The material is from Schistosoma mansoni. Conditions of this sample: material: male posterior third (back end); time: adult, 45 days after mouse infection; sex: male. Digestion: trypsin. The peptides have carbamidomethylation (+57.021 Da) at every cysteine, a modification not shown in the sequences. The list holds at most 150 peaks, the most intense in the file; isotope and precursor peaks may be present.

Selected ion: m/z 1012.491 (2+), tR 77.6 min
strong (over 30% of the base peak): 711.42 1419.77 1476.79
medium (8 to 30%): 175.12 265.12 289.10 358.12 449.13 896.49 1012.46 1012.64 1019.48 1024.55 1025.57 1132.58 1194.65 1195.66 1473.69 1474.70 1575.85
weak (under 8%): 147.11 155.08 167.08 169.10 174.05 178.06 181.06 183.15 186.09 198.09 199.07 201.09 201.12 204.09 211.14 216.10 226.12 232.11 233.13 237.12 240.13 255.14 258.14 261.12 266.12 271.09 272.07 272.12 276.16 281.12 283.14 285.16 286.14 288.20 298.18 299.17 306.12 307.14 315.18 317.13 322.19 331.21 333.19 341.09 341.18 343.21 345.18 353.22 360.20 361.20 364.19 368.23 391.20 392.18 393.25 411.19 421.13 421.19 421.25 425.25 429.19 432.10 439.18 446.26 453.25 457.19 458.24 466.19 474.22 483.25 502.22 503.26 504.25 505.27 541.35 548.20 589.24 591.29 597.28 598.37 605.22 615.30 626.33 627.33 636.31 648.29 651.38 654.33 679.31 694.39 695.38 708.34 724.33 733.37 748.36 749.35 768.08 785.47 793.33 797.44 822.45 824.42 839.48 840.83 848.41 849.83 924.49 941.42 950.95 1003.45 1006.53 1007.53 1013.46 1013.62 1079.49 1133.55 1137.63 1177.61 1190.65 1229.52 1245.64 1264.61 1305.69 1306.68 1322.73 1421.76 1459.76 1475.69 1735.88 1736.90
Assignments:
| m/z | ion |
|---|---|
| 155.08 | internal-GP |
| 175.12 | y1 |
| 183.15 | internal-PI-CO |
| 186.09 | internal-QG |
| 211.14 | internal-PI |
| 226.12 | internal-PQ |
| 271.09 | b2-H2O |
| 272.07 | b2-NH3 |
| 283.14 | internal-GPQ |
| 289.10 | b2 |
| 299.17 | internal-QGI |
| 317.13 | internal-CVG |
| 331.21 | y3 |
| 421.13 | a3 |
| 432.10 | b3-NH3 |
| 449.13 | b3 |
| 541.35 | y5 |
| 548.20 | b4 |
| 598.37 | y6 |
| 605.22 | b5 |
| 694.39 | y7-NH3 |
| 711.42 | y7 |
| 822.45 | y8-NH3 |
| 839.48 | y8 |
| 896.49 | y9 |
| 1007.53 | y10-NH3 |
| 1024.55 | y10 |
| 1137.63 | y11 |
| 1194.65 | y12 |
| 1195.66 | y12 M+1 |
| 1305.69 | y13-NH3 |
| 1322.73 | y13 |
| 1419.77 | y14 |
| 1459.76 | y15-NH3 |
| 1476.79 | y15 |
| 1575.85 | y16 |
| 1735.88 | y17 |
| 1736.90 | y17 M+1 |
Candidate peptides:
1. CQCVGPQGIQGQP[Oxidation]GPIGVR	high
Molecular formula: C83H138N28O27S2 | Intensity explained: 56% | Protein: Collagen IV NC1 domain-containing protein (A0A5K4EZW0) | Position in protein: 49-67 | Neutral mass: 2022.967 Da